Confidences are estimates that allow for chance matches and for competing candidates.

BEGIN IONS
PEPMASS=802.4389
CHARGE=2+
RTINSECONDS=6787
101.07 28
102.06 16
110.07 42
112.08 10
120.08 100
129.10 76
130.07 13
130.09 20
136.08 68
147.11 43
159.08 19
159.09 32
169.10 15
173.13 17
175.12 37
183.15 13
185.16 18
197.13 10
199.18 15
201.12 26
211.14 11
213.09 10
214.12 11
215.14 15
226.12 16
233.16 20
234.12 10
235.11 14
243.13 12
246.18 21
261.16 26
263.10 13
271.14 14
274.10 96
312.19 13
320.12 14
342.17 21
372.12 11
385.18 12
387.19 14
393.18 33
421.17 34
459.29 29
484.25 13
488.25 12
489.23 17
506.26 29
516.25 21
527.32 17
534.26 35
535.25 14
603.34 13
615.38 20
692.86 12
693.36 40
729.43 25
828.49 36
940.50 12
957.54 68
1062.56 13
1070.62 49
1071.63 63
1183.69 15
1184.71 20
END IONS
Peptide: TGDFLIEVNGVNVVK, probability 99%
PTMs: none
Calculated mass: 1602.8617 Da
Error: +1.0 ppm
Taxon: Mus musculus
Order not fixed by the main ion series: T1-G2, G10-V11, N12-V13
Interpreted peaks: y1 147.11, y2 246.18, y4 459.29, y6 615.38, y7 729.43, y8 828.49, y9 957.54, y10 1070.62, y11 1183.69, b2 159.08, b3 274.10, b4 421.17, b5 534.26, y1-H2O 129.10, y1-NH3 130.09, b5-H2O 516.25, a4 393.18, a5 506.26, int(VNG) 271.14, int(GDF) 320.12, imm. E 102.06, imm. F 120.08, y10 isotope 1071.63, y11 isotope 1184.71

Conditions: The sample was taken from Mus musculus. Experimental condition: genotype: wild type; material: lung; extract: integral membrane fraction (carbonate-extracted); time: adult. The protein sample was treated with trypsin for digestion.